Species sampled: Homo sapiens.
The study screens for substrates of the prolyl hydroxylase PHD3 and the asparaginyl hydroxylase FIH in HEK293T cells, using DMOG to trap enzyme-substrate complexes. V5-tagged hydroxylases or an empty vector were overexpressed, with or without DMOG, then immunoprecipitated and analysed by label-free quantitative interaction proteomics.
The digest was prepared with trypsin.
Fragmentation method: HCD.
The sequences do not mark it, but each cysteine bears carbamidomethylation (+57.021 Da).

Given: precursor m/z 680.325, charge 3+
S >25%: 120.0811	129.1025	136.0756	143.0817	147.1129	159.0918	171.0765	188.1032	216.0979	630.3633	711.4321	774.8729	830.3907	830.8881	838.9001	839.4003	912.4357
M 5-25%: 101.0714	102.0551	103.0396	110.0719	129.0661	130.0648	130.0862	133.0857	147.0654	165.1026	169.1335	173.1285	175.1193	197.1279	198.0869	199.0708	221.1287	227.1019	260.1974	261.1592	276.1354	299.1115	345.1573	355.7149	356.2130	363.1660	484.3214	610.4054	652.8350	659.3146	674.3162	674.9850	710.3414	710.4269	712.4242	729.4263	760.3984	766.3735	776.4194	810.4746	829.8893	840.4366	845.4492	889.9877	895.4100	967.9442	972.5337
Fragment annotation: y1 (147.1129), y2 (260.1974), y5 (630.3633), y6 (729.4263), y12 2+ (652.8350), y13 2+ (710.3414), y14 2+ (774.8729), y15 2+ (838.9001), y16 2+ (912.4357), b2 (216.0979), b3 (363.1660), y1-H2O (129.1025), y1-NH3 (130.0862), y6-H2O 2+ (356.2130), y15-H2O 2+ (829.8893), y15-NH3 2+ (830.3907), b2-H2O (198.0869), b2-NH3 (199.0708), b3-H2O (345.1573), a2 (188.1032), precursor-H2O 3+ (674.3162), int(VP-CO) (169.1335), int(VP) (197.1279), int(FQ) (276.1354), immonium Q (101.0714), immonium E (102.0551), immonium F (120.0811), immonium W (159.0918), y15-NH3 2+ isotope (830.8881), y15 2+ isotope (839.4003)
Candidate sequences:
- NTFQEDGSGMKDVPSWLK: firm, 99%
Modified residues: none; Calculated monoisotopic mass: 2037.9466 Da; From protein: Protein Smaug homolog 2 (SAMD4B, Q5PRF9)